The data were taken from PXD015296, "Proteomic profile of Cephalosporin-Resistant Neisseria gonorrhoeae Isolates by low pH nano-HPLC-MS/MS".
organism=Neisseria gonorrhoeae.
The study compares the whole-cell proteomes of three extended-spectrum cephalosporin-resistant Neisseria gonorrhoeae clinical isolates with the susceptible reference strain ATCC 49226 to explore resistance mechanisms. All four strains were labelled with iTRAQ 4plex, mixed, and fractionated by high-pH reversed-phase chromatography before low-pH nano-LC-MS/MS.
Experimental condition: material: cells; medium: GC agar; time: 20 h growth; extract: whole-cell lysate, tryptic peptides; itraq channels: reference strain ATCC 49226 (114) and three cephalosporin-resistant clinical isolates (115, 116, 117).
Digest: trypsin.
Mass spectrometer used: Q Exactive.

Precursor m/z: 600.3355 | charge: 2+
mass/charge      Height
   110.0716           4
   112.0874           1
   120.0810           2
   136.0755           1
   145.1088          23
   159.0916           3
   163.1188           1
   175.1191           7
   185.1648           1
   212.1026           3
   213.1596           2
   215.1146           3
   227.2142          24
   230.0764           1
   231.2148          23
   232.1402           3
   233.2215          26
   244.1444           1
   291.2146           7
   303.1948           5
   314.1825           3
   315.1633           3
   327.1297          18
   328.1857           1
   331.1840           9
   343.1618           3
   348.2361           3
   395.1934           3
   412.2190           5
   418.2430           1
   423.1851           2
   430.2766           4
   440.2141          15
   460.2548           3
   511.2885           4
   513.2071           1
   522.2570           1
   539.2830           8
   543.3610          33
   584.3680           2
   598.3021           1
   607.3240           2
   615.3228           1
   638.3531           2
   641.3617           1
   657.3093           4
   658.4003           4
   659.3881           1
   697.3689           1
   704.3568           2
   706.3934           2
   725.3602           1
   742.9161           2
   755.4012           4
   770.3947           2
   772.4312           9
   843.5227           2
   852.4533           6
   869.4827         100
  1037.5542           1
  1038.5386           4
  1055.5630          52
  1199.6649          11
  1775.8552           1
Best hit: (+144.10)-WPNDLVVGR
Confidence in the match: 0.99
Modified residues: an iTRAQ 4-plex tag on the N-terminus; Elemental formula: C52[13C]3H86N15[15N]O14; Bonds covered: 6 of 8; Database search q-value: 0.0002; Source protein: Bifunctional enzyme BirA/CoaX (birA/coaX, Q5F5C8); Position in protein: 178-186; Organism: Neisseria gonorrhoeae; Observed mass: 1198.656 Da; Order not shown by the fragments: N3-D4
Fragment annotation: 112.0874: Imm-R-NH3 | 145.1088: cleaved tag | 159.0916: Imm-W | 175.1191: y1 | 185.1648: int. LV-CO | 212.1026: int. PN | 213.1596: int. LV | 215.1146: y2-NH3 | 230.0764: int. ND | 232.1402: y2 | 303.1948: a1 | 314.1825: y3-NH3 | 327.1297: int. PND | 328.1857: int. DLV | 343.1618: int. NDL | 430.2766: y4 | 440.2141: int. PNDL | 539.2830: int. PNDLV | 543.3610: y5 | 638.3531: int. PNDLVV | 641.3617: y6-NH3 | 657.3093: b4 | 755.4012: y7-NH3 | 770.3947: b5 | 772.4312: y7 | 869.4827: y8 | 1199.6649: prec